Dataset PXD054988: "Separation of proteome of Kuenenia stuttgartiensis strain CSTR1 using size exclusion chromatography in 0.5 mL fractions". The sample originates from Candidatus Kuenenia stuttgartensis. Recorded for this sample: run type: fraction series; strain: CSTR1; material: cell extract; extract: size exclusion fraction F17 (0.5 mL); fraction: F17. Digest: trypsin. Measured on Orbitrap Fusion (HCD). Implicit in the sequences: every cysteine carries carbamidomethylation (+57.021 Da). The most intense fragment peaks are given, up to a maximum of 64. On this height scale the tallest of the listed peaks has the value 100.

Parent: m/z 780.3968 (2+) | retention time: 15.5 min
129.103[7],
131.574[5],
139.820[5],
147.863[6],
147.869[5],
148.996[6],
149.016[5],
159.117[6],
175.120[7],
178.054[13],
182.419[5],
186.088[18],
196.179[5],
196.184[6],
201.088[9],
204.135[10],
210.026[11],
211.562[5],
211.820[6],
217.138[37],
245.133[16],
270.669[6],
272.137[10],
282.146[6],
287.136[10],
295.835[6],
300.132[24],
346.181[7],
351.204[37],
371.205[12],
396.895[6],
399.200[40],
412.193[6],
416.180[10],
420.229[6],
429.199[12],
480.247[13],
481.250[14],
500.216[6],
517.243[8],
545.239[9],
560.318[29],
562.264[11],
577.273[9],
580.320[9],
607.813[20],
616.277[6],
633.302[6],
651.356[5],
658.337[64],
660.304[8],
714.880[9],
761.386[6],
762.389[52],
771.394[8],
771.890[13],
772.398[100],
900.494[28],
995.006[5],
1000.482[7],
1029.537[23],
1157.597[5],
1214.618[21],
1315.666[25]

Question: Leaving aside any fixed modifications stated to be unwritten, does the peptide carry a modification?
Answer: No, none.

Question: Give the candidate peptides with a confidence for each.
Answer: MITGQEKPDNGTIR
Probability correct: 0.99

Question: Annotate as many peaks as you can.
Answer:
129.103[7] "?",
131.574[5] "?",
139.820[5] "?",
147.863[6] "?",
147.869[5] "?",
148.996[6] "?",
149.016[5] "?",
159.117[6] "?",
175.120[7] "y1+",
178.054[13] "?",
182.419[5] "?",
186.088[18] "internal GQ",
196.179[5] "?",
196.184[6] "?",
201.088[9] "?",
204.135[10] "?",
210.026[11] "?",
211.562[5] "?",
211.820[6] "?",
217.138[37] "a2+",
245.133[16] "b2+",
270.669[6] "?",
272.137[10] "?",
282.146[6] "?",
287.136[10] "internal TGQ",
295.835[6] "?",
300.132[24] "?",
346.181[7] "b3+",
351.204[37] "?",
371.205[12] "?",
396.895[6] "?",
399.200[40] "?",
412.193[6] "?",
416.180[10] "internal TGQE",
420.229[6] "?",
429.199[12] "?",
480.247[13] "?",
481.250[14] "?",
500.216[6] "?",
517.243[8] "?",
545.239[9] "?",
560.318[29] "y5+",
562.264[11] "?",
577.273[9] "b11-H2O++",
580.320[9] "?",
607.813[20] "y11++",
616.277[6] "?",
633.302[6] "?",
651.356[5] "?",
658.337[64] "y12++",
660.304[8] "b6+",
714.880[9] "y13++",
761.386[6] "?",
762.389[52] "?",
771.394[8] "parent-H2O++",
771.890[13] "parent-NH3++",
772.398[100] "y7+",
900.494[28] "y8+",
995.006[5] "?",
1000.482[7] "b9+",
1029.537[23] "y9+",
1157.597[5] "y10+",
1214.618[21] "y11+",
1315.666[25] "y12+"

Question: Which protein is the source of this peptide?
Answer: Energy-dependent translational throttle protein EttA (oleB, Q1Q5R4, Kuenenia stuttgartiensis), residues 373 to 386.

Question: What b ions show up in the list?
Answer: b2, b3, b6 and b9.

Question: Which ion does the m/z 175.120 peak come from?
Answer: The signal at m/z 175.120 corresponds to y1+, namely the last residue (R), charge 1+.

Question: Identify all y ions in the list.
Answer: y1, y5, y7, y8, y9, y10, y11, y12 and y13.